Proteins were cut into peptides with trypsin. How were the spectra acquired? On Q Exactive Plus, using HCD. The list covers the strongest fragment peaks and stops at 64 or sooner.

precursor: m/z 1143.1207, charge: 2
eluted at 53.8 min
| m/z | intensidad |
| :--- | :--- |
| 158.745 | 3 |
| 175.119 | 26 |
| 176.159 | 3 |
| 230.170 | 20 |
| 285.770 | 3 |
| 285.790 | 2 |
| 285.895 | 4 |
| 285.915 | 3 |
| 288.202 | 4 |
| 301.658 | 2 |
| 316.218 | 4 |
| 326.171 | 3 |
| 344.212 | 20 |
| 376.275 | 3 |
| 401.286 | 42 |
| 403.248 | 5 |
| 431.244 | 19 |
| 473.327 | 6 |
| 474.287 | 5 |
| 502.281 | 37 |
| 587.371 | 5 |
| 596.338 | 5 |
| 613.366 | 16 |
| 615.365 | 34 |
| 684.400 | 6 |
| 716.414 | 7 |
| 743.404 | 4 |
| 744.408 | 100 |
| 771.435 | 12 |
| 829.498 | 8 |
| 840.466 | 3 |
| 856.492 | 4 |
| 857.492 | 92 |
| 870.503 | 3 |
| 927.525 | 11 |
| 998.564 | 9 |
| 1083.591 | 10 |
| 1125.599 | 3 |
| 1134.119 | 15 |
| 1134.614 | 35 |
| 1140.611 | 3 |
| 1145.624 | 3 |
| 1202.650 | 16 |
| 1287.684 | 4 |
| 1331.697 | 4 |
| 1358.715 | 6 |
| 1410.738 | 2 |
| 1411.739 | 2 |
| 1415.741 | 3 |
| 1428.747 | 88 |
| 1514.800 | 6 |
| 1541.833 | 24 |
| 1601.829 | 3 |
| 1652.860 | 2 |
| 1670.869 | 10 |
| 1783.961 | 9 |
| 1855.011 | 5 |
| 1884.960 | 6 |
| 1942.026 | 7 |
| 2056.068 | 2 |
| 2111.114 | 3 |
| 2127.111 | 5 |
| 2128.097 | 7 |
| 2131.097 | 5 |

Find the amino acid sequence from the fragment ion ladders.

The precursor appears at m/z 1143.1207 with charge 2+; its neutral mass is 2284.227 Da.

y series read C-terminus first; origin at water plus a proton (19.018):
y1 175.119: +156.101 = R
y2 288.202: +113.083 = L/I
y3 401.286: +113.084 = L/I
y5 613.366: +212.080 = a mass that would fit D + P
y6 684.400: +71.034 = A
y7 771.435: +87.035 = S
y8 870.503: +99.068 = V
y9 927.525: +57.022 = G
y10 998.564: +71.039 = A
y11 1145.624: +147.060 = F
y12 1202.650: +57.026 = G
y13 1331.697: +129.047 = E
y14 1428.747: +97.050 = P
y15 1541.833: +113.086 = L/I
y16 1670.869: +129.036 = E
y17 1783.961: +113.092 = L/I
y18 1855.011: +71.050 = A
y19 1942.026: +87.015 = S
End of the y ladder to MH+: 343.21 = N with the terminal +229.16

We read the b series from the N-terminus, starting from a proton (1.007):
b1 344.212: +343.205 = N with the terminal +229.16
b2 431.244: +87.032 = S
b3 502.281: +71.037 = A
b4 615.365: +113.084 = L/I
b5 744.408: +129.043 = E
b6 857.492: +113.084 = L/I
b8 1083.591: +226.099 = a mass that would fit E + P
b9 1140.611: +57.020 = G
b10 1287.684: +147.073 = F
b11 1358.715: +71.031 = A
b12 1415.741: +57.026 = G
b13 1514.800: +99.059 = V
b14 1601.829: +87.029 = S
b? 1884.960: +283.131 = a mass that would fit P + W
b? 2111.114: +226.154 = perhaps L/I + L/I
Mass difference, last b ion to MH+ minus H2O: 156.11 = R

Result: (+229.16)-NSALELPEGFAGVSA<212.080>LLR, incomplete where a mass is shown. Leu and Ile weigh the same, so both are written L.

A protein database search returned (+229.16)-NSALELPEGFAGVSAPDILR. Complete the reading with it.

The gap of 212.080 is PD, calculated 212.080.
Calculated mass 2284.227 Da; observed 2284.227 Da.

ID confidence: 99%
Peak labels: 175.119 [y1+], 230.170 [tag ion], 288.202 [y2+], 316.218 [a1+], 326.171 [internal-PDI], 344.212 [b1+], 401.286 [y3+], 403.248 [a2+], 431.244 [b2+], 474.287 [a3+], 502.281 [b3+], 587.371 [a4+], 596.338 [y5-NH3+], 613.366 [y5+], 615.365 [b4+], 684.400 [y6+], 716.414 [a5+], 744.408 [b5+], 771.435 [y7+], 829.498 [a6+], 840.466 [b6-NH3+], 857.492 [b6+], 870.503 [y8+], 927.525 [y9+], 998.564 [y10+], 1083.591 [b8+], 1134.119 [precursor-H2O++], 1134.614 [precursor-NH3++], 1140.611 [b9+], 1145.624 [y11+], 1202.650 [y12+], 1287.684 [b10+], 1331.697 [y13+], 1358.715 [b11+], 1410.738 [y14-H2O+], 1411.739 [y14-H2O+ isotope], 1415.741 [b12+], 1428.747 [y14+], 1514.800 [b13+], 1541.833 [y15+], 1601.829 [b14+], 1652.860 [y16-H2O+], 1670.869 [y16+], 1783.961 [y17+], 1855.011 [y18+], 1884.960 [b17+], 1942.026 [y19+], 2111.114 [b19+]